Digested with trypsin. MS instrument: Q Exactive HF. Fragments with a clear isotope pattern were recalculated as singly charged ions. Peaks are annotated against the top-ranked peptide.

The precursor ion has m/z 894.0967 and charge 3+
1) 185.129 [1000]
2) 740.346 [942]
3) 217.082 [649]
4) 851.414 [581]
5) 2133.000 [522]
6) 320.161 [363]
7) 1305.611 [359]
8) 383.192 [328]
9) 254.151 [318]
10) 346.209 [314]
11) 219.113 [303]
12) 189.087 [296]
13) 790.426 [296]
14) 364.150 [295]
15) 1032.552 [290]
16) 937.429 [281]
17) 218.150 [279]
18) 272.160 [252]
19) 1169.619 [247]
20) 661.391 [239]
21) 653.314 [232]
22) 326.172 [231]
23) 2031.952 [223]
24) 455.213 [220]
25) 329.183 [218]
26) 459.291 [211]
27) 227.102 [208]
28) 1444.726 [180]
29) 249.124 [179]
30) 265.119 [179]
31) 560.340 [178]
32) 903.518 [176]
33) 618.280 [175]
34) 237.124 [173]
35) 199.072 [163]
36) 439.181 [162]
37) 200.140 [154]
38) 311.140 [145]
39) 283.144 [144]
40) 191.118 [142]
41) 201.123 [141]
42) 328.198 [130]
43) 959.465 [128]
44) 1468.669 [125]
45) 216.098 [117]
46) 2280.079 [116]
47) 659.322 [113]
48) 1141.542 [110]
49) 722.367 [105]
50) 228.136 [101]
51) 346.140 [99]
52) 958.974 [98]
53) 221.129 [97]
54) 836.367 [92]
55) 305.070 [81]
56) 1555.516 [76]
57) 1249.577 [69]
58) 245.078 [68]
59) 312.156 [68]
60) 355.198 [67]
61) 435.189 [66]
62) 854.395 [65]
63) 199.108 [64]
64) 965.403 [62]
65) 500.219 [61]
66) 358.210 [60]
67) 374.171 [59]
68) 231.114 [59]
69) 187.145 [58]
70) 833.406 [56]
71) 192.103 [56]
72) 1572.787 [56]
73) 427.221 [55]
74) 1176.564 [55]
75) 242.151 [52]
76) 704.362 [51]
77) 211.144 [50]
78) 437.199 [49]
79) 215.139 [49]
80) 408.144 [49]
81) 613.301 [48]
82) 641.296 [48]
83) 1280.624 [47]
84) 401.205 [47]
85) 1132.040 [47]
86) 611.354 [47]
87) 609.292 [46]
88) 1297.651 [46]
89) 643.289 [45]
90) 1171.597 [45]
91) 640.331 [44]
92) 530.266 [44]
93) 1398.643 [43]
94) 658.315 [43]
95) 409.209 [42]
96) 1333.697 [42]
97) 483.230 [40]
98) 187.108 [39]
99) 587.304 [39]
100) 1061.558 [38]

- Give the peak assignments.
  218.150: y2; 346.209: y3; 459.291: y4; 560.340: y5; 661.391: y6; 790.426: y7; 903.518: y8; 1032.552: y9; 1169.619: y10; 1297.651: y11; 1444.726: y12; 1572.787: y13; 851.414: y14++; 958.974: y16++; 2031.952: y17; 2133.000: y18; 2280.079: y19; 185.129: b2; 272.160: b3; 401.205: b4; 200.140: y2-H2O; 201.123: y2-NH3; 328.198: y3-H2O; 329.183: y3-NH3; 1280.624: y11-NH3; 640.331: y11-H2O++; 1132.040: y19-NH3++; 254.151: b3-H2O; 383.192: b4-H2O; 530.266: b5-H2O; 937.429: b16-NH3++; 187.145: internal TL-CO; 189.087: internal SE-CO; 199.072: internal SE-H2O; 215.139: internal TL; 216.098: internal SQ; 217.082: internal SE; 221.129: internal FT-CO; 231.114: internal FT-H2O; 242.151: internal LQ; 249.124: internal FT; 346.140: internal SEF-H2O; 364.150: internal SEF

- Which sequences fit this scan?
  ALSEFTDSQEQFQHEIETTLQAK
Certainty: firm